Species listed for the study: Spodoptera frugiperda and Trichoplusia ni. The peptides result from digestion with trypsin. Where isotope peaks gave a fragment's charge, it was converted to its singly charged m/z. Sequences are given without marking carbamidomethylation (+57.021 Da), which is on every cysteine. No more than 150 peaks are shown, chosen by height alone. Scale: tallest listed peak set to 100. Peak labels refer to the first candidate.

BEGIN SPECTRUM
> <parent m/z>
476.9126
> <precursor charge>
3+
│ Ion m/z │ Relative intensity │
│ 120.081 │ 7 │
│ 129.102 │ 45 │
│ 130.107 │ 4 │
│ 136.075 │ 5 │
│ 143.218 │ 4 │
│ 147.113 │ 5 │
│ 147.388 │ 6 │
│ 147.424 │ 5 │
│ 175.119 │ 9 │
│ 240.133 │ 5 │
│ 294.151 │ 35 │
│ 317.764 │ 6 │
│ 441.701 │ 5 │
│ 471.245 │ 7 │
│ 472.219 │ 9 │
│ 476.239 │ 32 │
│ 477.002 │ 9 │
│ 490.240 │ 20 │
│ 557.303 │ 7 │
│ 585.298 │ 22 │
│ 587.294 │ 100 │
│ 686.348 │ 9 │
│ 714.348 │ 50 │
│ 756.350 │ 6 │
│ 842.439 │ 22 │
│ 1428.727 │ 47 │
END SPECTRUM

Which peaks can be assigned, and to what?
175.12 y1; 294.15 y4++; 471.25 parent-NH3+++; 472.22 b4; 490.24 y3; 557.30 a5; 585.30 b5; 587.29 y4; 686.35 a6; 714.35 b6; 842.44 b7; 1428.73 parent

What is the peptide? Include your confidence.
ERGELEKPWER
Confidence: 99%
Close rivals: none in contention